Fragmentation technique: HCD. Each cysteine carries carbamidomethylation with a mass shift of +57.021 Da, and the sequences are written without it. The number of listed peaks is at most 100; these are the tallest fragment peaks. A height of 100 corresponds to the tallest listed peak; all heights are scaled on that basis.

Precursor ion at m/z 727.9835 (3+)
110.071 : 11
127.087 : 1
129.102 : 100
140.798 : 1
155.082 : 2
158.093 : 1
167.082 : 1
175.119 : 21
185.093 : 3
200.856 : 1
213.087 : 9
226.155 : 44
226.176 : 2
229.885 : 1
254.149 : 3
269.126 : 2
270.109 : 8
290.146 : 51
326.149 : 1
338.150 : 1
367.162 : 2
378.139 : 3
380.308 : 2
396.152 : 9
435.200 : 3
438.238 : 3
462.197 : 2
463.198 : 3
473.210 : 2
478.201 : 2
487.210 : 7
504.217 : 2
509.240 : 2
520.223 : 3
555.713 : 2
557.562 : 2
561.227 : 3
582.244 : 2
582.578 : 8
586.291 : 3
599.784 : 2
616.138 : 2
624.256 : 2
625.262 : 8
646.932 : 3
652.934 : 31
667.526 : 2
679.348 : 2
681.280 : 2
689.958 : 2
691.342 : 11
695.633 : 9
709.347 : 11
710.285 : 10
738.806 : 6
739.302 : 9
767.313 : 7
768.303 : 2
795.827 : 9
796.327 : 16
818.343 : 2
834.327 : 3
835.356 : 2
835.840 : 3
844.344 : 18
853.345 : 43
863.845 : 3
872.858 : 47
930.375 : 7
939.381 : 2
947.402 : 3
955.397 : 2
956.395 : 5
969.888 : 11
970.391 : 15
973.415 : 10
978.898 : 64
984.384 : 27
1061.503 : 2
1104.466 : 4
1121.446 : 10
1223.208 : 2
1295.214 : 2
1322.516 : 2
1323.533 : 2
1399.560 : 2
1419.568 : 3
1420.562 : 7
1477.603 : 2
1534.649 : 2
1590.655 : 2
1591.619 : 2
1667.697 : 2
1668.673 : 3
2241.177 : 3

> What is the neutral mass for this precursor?
With 1.00728 as the proton mass, (m/z − 1.00728) × 3 = 2180.929 Da.

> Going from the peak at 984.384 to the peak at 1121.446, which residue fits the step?
Gap: 137.062 | Match: histidine (H) | Residue mass: 137.059

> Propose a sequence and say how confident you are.
1. PKPDGPGGGPGGSHMGGNYGDDR (confident, 99%)

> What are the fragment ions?
978.90 → y21(2+)
290.15 → y2
872.86 → y19(2+)
226.16 → b2
853.35 → y8
652.93 → y21(3+)
984.38 → y9
175.12 → y1
844.34 → y18(2+)
796.33 → y7
970.39 → y21-NH3(2+)
110.07 → imm(H)
969.89 → y21-H2O(2+)
710.29 → y14(2+)
1121.45 → y10
795.83 → y17(2+)
213.09 → int. PD
739.30 → y6
695.63 → y22(3+)
625.26 → y5
270.11 → int. PDG
930.38 → y20(2+)
767.31 → y16(2+)
738.81 → y15(2+)
835.84 → y18-NH3(2+)
1419.57 → y14
185.09 → int. PD-CO
863.85 → y19-H2O(2+)
561.23 → y10(2+)
438.24 → b4
1590.66 → y17
155.08 → int. GP
1061.50 → b13
624.26 → y12-H2O(2+)
462.20 → y4
835.36 → y18-H2O(2+)
1322.52 → y13
599.78 → b14(2+)
269.13 → int. GPGG
367.16 → int. PDGP
127.09 → int. GP-CO
158.09 → y1-NH3